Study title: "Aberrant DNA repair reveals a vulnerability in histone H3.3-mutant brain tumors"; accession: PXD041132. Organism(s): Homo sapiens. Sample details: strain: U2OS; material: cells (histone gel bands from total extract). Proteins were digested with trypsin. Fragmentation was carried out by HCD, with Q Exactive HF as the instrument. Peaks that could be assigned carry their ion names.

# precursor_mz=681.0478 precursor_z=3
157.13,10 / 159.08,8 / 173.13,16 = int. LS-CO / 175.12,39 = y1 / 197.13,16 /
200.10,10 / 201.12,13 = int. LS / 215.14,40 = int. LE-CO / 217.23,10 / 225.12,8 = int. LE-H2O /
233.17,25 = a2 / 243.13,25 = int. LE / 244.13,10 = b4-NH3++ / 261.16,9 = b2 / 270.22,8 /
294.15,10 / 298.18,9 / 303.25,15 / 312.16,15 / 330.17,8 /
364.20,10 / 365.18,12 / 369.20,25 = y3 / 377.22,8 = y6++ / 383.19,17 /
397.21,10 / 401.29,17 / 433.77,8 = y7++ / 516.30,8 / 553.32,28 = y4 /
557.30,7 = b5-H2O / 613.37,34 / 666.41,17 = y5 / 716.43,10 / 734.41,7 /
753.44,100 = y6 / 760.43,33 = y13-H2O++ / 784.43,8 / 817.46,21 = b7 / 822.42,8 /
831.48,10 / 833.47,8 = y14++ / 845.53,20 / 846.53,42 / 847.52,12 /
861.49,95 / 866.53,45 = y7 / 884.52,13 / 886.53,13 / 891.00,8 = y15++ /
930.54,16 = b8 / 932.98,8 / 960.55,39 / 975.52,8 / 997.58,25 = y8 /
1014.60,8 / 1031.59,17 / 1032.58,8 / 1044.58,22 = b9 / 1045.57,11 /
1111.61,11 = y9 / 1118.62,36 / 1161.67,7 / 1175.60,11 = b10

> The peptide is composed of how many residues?
It has 17 residues.

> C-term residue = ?
Arginine, i.e. R.

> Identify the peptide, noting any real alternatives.
FLDKALELNMLSLK(prop)GHR
Assignment confidence: 0.90

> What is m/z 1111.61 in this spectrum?
m/z 1111.61: y9, the last 9 residues (NMLSLKGHR), charge 1+.

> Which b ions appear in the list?
b2, b7, b8, b9 and b10.

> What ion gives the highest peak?
The identity of the m/z 753.44 peak is y6: the last 6 residues (SLKGHR), charge 1+.

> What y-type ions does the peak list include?
y1, y3, y4, y5, y6, y7, y8, y9, y14 and y15.